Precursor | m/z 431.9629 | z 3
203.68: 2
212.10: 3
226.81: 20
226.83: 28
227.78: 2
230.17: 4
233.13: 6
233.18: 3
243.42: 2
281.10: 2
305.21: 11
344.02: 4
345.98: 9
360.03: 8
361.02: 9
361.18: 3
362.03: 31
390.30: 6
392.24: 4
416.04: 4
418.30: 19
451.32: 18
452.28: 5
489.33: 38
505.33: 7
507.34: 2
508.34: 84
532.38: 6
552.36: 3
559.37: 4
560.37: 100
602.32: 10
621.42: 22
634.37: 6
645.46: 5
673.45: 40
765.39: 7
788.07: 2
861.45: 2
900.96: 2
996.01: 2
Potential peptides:
- [+304.2071]-LAALIGK[+304.2071] (0.60)
- [+304.2071]-IAAIIGK[+304.2071] (0.35)
Neutral mass: 1292.867 Da
Fragment matches (best match): 305.21 tag ion, 390.30 a1, 418.30 b1, 451.32 y1, 489.33 b2, 508.34 y2, 532.38 a3, 560.37 b3, 621.42 y3, 645.46 a4, 673.45 b4

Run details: Source organism: Bdellovibrio bacteriovorus HD100. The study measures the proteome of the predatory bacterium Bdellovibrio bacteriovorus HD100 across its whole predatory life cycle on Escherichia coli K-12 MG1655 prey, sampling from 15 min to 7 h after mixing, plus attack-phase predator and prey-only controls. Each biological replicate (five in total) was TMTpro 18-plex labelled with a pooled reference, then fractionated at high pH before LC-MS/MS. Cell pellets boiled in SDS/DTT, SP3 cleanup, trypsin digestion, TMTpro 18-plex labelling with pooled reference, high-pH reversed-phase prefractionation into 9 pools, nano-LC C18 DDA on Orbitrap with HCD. Sample conditions: strain: HD100 and K-12 MG1655; material: cell pellet; genotype: wild type; medium: Ca/HEPES buffer. The peptides come from proteins digested with trypsin. MS instrument: Orbitrap Fusion Lumos.